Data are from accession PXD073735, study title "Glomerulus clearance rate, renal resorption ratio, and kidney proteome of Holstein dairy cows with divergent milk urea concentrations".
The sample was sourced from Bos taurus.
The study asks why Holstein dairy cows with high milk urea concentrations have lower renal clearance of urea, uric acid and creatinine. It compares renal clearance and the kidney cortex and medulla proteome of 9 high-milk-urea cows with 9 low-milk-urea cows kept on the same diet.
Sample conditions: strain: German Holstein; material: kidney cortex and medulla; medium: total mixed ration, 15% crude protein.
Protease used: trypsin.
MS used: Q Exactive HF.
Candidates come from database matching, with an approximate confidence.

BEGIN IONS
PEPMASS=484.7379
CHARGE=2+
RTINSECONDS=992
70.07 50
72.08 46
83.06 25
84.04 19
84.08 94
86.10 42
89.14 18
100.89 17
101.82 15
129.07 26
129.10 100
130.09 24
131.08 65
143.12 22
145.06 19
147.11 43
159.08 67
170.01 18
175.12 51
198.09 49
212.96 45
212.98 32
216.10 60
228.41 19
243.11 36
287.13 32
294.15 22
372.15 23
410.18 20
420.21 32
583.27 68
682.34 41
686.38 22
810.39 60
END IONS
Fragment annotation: y1 (147.11); y4 (420.21); y5 (583.27); y6 (682.34); y8 (810.39); b2 (159.08); b3 (216.10); b4 (287.13); y1-18 (129.10); y1-17 (130.09); b3-18 (198.09); a2 (131.08); int. GA (129.07); int. SG (145.06); imm V (72.08); imm E-18 (84.04); imm K-17 (84.08)
Sequence: ASGAVYSGEK - 0.99
Formula: C41H65N11O16 | Monoisotopic mass: 967.4611 Da | Explained intensity: 64% | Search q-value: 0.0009 | Source protein: sphinganine-1-phosphate aldolase (SGPL1, A0A3Q1LM94) | Location: 175-184 | Measured neutral mass: 967.461 Da